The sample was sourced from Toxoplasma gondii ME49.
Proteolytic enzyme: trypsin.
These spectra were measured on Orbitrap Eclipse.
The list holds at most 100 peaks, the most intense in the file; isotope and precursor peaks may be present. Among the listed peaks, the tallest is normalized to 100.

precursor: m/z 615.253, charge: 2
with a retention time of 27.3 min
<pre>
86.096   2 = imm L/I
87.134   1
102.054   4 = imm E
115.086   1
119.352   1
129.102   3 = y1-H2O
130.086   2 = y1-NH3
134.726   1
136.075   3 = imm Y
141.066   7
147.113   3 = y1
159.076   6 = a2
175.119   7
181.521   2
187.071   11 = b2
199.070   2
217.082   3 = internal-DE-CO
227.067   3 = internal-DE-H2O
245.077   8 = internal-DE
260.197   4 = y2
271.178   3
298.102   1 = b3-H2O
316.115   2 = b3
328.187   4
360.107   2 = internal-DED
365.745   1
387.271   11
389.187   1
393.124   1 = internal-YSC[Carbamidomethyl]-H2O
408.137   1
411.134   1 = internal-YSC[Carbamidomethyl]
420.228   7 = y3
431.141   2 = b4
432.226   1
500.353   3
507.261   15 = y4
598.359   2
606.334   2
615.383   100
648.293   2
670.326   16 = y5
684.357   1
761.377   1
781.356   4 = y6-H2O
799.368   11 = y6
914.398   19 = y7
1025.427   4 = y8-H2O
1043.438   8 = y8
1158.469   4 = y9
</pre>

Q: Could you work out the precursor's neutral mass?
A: Using (m/z − 1.00728) × 2, the mass is 1228.491 Da.

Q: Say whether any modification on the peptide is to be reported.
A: Yes, record carbamidomethylation on C8.

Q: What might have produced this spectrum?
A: ADEDEYSC[Carbamidomethyl]LK, confident

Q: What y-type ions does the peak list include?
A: y1, y2, y3, y4, y5, y6, y7, y8 and y9.